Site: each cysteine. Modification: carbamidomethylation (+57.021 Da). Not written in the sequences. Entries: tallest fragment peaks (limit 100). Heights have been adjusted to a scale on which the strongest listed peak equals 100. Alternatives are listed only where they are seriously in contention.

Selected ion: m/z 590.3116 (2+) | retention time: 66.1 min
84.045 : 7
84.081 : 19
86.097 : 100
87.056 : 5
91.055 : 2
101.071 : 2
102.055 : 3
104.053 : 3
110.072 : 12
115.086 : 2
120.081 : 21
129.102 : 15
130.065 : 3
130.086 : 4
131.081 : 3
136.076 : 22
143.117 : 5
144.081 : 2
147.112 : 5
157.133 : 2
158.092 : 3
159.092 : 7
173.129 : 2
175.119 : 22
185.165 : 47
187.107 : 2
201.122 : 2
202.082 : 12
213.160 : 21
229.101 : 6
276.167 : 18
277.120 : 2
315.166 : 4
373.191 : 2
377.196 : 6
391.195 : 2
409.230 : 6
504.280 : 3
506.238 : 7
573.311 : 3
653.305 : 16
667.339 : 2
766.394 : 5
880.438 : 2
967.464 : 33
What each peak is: 175.119 = y(1)+ +R | 377.196 = y(3)+ +MA | 506.238 = y(4)+ +E | 653.305 = y(5)+ +F | 766.394 = y(6)+ +L | 880.438 = y(7)+ +N | 967.464 = y(8)+ +S | 213.160 = b(2)+ +LV | 158.092 = y(1)-NH3+ | 185.165 = a(2)+ | 187.107 = internal VS | 202.082 = internal SN | 277.120 = internal FE | 315.166 = internal SNL | 84.045 = imm. E-H2O | 86.097 = imm. L/I | 87.056 = imm. N | 102.055 = imm. E | 104.053 = imm. M | 120.081 = imm. F
Shortlist: {"LVSNLFEMAR": 0.99}
Monoisotopic mass: 1178.6118 Da
Mass error: -2.7 ppm
Explained intensity: 68%
Taxon: Arabidopsis thaliana
Observed mass: 1178.609 Da
Order not shown by the fragments: L1-V2, M8-A9

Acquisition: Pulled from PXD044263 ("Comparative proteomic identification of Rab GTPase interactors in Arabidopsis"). Source species: Arabidopsis thaliana. The sample: strain: Col-0; material: roots; treatment: naphthyl acetic acid; dose: 5 µM; time: 3 days after treatment (17 days growth); medium: 0.3x Murashige and Skoog, 1% sucrose, liquid; extract: anti-GFP co-immunoprecipitation of crosslinked microsomes. Enzymatic digestion was performed using trypsin. Instrument: Q Exactive.